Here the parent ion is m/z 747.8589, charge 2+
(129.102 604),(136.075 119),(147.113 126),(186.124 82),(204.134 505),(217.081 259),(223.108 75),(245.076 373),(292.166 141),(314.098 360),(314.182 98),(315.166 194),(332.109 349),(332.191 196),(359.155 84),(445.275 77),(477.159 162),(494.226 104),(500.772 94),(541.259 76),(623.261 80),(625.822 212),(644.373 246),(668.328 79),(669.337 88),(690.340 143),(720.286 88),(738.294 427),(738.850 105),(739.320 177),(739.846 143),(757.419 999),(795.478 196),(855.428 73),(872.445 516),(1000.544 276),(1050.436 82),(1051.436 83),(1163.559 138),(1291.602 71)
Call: DESYKDPTNLQGK
Chance of being right: 0.99
Mods: none | Chemical formula: C63H99N17O25 | Theoretical neutral mass: 1493.6998 Da | Mass error: +2.3 ppm | Backbone bonds with an ion: 10 of 12 | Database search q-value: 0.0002 | Protein: Spectrin alpha chain, non-erythrocytic 1 (Sptan1, A0A2B4S4N9) | Protein positions: 659-671 | Organism: Stylophora pistillata
Peak labels: 147.113 y1 +K, 204.134 y2 +G, 332.191 y3 +Q, 445.275 y4 +L, 757.419 y7 +PTN, 872.445 y8 +D, 1000.544 y9 +K, 500.772 y9^2, 625.822 y11^2 +SY, 690.340 y12^2 +E, 245.076 b2 +DE, 332.109 b3 +S, 623.261 b5 +YK, 738.294 b6 +D, 1050.436 b9 +PTN, 129.102 y1-H2O, 186.124 y2-H2O, 314.182 y3-H2O, 315.166 y3-NH3, 855.428 y8-NH3, 314.098 b3-H2O, 477.159 b4-H2O, 720.286 b6-H2O, 217.081 a2, 738.850 p-H2O^2, 292.166 int. YK, 494.226 int. SYKD, 136.075 immonium Y, 1051.436 b9 M+1

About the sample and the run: Taxon: Stylophora pistillata. Tissue lysed in 5% SDS buffer with grinding and sonication, reduced (DTT), alkylated (IAA), ethanol-precipitated, digested with trypsin, C18 SPE desalted; label-free LC-MS/MS on Q Exactive HF (P. damicornis) and Orbitrap Fusion Lumos. Sample conditions: material: whole body tissue; treatment: seawater pCO2 ~480 ppm (control); time: 62 days; medium: seawater at 28 C; method: Q Exactive HF, label-free. The proteins underwent trypsin digestion. How were the ions fragmented? By HCD.